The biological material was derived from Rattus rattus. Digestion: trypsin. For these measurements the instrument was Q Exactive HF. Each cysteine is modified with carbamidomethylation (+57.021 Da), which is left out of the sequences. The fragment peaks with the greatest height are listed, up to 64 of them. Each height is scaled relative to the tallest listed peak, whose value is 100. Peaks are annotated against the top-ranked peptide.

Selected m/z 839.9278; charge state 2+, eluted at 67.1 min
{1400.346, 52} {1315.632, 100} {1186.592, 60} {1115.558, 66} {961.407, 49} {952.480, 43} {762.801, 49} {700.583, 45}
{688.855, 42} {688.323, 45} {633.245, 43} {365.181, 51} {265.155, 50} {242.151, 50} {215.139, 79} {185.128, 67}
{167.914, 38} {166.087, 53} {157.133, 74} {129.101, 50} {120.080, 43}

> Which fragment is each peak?
y(1) +F at 166.087 | y(2) +V at 265.155 | b(2) +AL at 185.128 | b(3) +G at 242.151 | b(9) at 952.480 | b(10) +Y at 1115.558 | b(11) +A at 1186.592 | b(12) +E at 1315.632 | a(2) at 157.133 | Imm-F at 120.080

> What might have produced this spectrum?
1. ALGISPFHEYAEVVF - 99%